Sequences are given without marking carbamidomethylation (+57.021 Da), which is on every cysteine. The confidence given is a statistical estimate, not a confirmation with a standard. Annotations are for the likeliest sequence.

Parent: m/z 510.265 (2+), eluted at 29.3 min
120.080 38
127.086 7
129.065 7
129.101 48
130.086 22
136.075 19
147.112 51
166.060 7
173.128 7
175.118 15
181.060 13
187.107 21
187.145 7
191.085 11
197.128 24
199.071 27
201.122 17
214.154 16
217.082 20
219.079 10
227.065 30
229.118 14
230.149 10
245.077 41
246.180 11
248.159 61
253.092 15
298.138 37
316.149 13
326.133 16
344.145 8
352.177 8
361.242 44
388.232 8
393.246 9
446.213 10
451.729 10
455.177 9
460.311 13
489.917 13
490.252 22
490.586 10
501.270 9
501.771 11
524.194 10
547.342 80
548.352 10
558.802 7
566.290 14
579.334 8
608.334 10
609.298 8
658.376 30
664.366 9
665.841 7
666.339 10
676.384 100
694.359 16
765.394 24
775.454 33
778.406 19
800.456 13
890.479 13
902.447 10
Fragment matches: 129.101 (y1-H2O), 130.086 (y1-NH3), 147.112 (y1), 187.107 (internal-SV), 201.122 (internal-VE-CO), 217.082 (a2), 227.065 (b2-H2O), 229.118 (internal-VE), 230.149 (y2-H2O), 245.077 (b2), 248.159 (y2), 316.149 (a3), 326.133 (b3-H2O), 344.145 (b3), 361.242 (y3), 388.232 (y7²⁺), 455.177 (b4-H2O), 460.311 (y4), 547.342 (y5), 658.376 (y6-H2O), 676.384 (y6), 775.454 (y7), 890.479 (y8)
Peptide: EDVESVLTK
P(correct): 0.99
PTMs: none; Explained intensity: 56%; Bonds covered: 8 of 8; Organism: Caenorhabditis elegans; Precursor neutral mass: 1018.515 Da; Stretches of unproven order: none

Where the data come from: Source species: Caenorhabditis elegans. Conditions of this sample: material: embryos; treatment: heat stress (26 °C); extract: GFP-Trap immunoprecipitation. Enzyme: trypsin. The measurements used Orbitrap Exploris 480 as the mass spectrometer and HCD for fragmentation.